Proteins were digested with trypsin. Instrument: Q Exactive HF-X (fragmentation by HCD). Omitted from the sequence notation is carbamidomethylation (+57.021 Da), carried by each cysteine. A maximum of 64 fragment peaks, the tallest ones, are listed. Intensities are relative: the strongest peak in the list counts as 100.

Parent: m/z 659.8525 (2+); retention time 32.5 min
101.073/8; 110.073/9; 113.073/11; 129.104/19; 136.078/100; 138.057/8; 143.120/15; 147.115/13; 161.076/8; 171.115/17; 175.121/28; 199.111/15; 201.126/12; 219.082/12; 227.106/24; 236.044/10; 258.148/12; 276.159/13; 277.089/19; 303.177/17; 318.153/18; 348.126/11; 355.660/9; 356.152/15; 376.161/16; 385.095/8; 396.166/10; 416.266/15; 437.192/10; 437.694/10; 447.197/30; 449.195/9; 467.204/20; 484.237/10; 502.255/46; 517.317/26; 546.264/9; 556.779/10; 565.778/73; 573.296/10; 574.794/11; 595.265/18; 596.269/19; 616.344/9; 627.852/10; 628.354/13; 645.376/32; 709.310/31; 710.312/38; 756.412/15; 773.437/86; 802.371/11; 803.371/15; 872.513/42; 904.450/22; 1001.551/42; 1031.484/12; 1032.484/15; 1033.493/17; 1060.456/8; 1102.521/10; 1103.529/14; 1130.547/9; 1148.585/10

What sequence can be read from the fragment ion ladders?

The neutral mass is 1317.690 Da for the 2+ precursor at m/z 659.8525.

y ladder from the C-terminus, baseline water + proton = 19.018:
y1 175.121: +156.103 = R
y3 416.266: +241.145 = maybe L/I + Q; order not shown
y4 517.317: +101.051 = T
y5 645.376: +128.059 = Q
y6 773.437: +128.061 = Q
y7 872.513: +99.076 = V
y8 1001.551: +129.038 = E
y9 1148.585: +147.034 = M(+15.99)
Intact peptide (MH+) less the final y ion: 170.11 = maybe A + V, or G + L/I; order not shown

Series: b; read from: N-terminus; start: a proton (1.007):
b2 171.115: +170.108 = maybe A + V, or G + L/I; order not shown
b3 318.153: +147.038 = M(+15.99)
b4 447.197: +129.044 = E
b5 546.264: +99.067 = V

Combined: [170.108 Da]M[+15.9949]EVQQT[241.145 Da]R. These steps give only the mass of each gap.

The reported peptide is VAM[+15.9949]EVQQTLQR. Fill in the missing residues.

Gap 170.108 -> VA (170.106)
Gap 241.145 -> LQ (241.143)
Its calculated mass is 1317.671 Da, and the precursor gives 1317.690.

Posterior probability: 99%
Peaks accounted for: 773.437: y6+; 1001.551: y8+; 872.513: y7+; 645.376: y5+; 447.197: b4+; 175.121: y1+; 517.317: y4+; 318.153: b3+; 171.115: b2+; 376.161: internal M[+15.9949]EV; 416.266: y3+; 143.120: a2+; 756.412: y6-NH3+; 628.354: y5-NH3+; 348.126: internal AM[+15.9949]E; 574.794: y9++; 627.852: p-CH4SO++; 1148.585: y9+; 546.264: b5+; 101.073: imm(Q)